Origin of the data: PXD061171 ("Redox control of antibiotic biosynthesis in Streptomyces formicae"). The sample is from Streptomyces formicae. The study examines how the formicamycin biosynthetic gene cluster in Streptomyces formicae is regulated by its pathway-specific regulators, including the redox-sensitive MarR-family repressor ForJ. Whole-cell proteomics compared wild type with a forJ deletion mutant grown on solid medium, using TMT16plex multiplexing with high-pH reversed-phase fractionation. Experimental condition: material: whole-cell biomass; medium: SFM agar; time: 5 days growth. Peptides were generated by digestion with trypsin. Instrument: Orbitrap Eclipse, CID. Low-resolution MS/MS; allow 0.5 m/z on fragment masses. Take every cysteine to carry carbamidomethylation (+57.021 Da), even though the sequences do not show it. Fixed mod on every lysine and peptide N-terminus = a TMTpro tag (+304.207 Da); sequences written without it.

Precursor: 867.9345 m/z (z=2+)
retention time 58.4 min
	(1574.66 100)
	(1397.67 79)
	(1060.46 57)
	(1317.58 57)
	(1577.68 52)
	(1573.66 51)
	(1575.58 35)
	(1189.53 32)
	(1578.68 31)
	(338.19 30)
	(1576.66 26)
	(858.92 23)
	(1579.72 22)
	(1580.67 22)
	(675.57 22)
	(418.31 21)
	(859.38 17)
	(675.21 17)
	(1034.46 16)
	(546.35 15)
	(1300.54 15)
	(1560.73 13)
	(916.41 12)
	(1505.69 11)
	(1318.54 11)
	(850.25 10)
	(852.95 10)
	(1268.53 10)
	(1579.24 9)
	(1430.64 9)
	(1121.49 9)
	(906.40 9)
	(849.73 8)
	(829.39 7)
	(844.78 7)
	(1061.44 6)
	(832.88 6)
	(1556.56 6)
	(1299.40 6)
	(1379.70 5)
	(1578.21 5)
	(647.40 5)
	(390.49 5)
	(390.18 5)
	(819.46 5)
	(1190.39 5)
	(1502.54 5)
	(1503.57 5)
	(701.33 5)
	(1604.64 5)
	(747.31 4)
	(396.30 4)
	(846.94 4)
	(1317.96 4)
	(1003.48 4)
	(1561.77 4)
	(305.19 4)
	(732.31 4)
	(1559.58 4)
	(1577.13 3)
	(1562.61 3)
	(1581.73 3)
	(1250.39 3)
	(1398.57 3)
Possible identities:
1. LQEGSSGASFEYR 99%
Modified residues: only the fixed ones
Mass error: -0.0 ppm
Intensity explained: 47%
Cleavages seen: 11 of 12
Protein: Extracellular small neutral protease (KY5_4170, A0A291QC92)
Protein positions: 108-120
Stretches of unproven order: G7-A8
Peak labels:
1397.67	b11
1060.46	y10
1317.58	y12
1189.53	y11
338.19	y2
858.92	p-18^2+
675.57	b3
418.31	b1
1034.46	b8
546.35	b2
1300.54	y12-17
1560.73	b12
916.41	y8
1268.53	b10
1121.49	b9
906.40	b6
829.39	y7
1061.44	y10 isotope
1379.70	b11-18
647.40	a3
390.18	a1
819.46	b5
1190.39	y11 isotope
701.33	y5
1003.48	y9
1561.77	b12 isotope
732.31	b4
1398.57	b11 isotope